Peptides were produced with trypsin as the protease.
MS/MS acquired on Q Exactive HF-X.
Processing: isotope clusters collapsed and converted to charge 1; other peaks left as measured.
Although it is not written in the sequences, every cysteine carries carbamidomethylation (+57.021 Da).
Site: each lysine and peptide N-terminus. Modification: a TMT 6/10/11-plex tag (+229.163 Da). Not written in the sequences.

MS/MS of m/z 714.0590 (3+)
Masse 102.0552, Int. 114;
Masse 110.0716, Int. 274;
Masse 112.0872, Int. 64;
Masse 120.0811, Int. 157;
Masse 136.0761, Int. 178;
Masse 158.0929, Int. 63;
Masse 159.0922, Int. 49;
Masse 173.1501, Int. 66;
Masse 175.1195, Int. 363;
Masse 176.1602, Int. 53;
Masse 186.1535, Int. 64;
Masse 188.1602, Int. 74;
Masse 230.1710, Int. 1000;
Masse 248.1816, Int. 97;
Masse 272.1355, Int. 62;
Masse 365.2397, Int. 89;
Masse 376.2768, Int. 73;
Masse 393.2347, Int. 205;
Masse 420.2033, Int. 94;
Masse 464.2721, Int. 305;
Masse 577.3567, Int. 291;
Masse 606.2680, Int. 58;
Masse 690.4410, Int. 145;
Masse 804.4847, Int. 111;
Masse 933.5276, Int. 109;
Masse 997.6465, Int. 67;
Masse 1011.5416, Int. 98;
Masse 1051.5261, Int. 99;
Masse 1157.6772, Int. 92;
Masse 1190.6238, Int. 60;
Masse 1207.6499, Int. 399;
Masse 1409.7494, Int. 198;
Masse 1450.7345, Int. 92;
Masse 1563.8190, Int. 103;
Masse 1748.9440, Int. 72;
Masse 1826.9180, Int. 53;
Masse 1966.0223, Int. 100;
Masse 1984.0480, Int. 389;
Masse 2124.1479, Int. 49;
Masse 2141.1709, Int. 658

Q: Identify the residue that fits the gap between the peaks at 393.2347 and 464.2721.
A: Gap: 71.0374 | Match: alanine (A) | Residue mass: 71.0371

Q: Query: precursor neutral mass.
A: 2139.155 Da, obtained as 3 × (m/z − 1.00728).

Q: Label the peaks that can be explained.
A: y1 at 175.12; y3 at 420.20; y5 at 606.27; y8 at 1207.65; y10 at 1450.73; y11 at 1563.82; b1 at 393.23; b2 at 464.27; b3 at 577.36; b4 at 690.44; b5 at 804.48; b6 at 933.53; y1-NH3 at 158.09; y2-NH3 at 272.14; y8-NH3 at 1190.62; a1 at 365.24; Imm-E at 102.06; Imm-R-NH3 at 112.09; Imm-F at 120.08; Imm-Y at 136.08; cleaved tag at 230.17

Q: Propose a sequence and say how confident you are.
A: YAILNEPFKGEMNR [99%]

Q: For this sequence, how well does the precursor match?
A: Against the calculated m/z of 714.0590, the error is 0.0 ppm.